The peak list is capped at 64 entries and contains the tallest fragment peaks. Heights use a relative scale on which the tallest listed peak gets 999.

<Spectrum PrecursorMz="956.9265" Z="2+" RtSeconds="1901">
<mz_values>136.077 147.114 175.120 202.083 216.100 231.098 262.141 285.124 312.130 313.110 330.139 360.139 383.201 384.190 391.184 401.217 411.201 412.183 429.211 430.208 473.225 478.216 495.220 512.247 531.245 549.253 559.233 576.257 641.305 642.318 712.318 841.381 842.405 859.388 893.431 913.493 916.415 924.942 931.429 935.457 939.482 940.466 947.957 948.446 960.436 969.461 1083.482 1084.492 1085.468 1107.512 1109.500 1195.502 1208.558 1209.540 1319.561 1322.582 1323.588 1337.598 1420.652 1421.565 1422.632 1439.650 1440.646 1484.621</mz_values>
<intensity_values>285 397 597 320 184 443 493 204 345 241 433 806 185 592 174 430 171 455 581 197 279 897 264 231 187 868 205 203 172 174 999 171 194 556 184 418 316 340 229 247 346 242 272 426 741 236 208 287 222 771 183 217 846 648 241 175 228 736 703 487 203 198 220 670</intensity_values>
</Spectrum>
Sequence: AGSNVM(+15.99)Q(+0.98)TFTFYASEDK
Confidence in the match: very likely, 95%
Calculated mass: 1911.8197 Da; Error: +9.8 ppm; Explained intensity: 51%; Bonds covered: 14 of 16; Protein: Betaine--homocysteine S-methyltransferase 1 (BHMT, Q93088); Location: 66-82; Precursor neutral mass: 1911.838 Da; Stretches of unproven order: A1-S3
Assigned peaks: 712.318 is y6 | 478.216 is y4 | 549.253 is y5 | 1208.558 is y10 | 1107.512 is y9 | 960.436 is y8 | 1337.598 is y11 | 1484.621 is y12 | 429.211 is b5 | 859.388 is y7 | 262.141 is y2 | 412.183 is b5-NH3 | 231.098 is int Q(+0.98)T | 330.139 is b4 | 401.217 is a5 | 147.114 is y1 | 312.130 is b4-H2O | 202.083 is int SN | 136.077 is imm. Y | 512.247 is b6-CH4SO | 531.245 is y5-H2O | 216.100 is b3 | 391.184 is y3 | 841.381 is y7-H2O | 411.201 is b5-H2O

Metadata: Sample from Homo sapiens. Sample details: material: kidney biopsy, formalin-fixed paraffin-embedded; clinical group: focal segmental glomerulosclerosis (children). Peptides were generated by digestion with trypsin. Fragmentation: HCD; instrument: Q Exactive HF.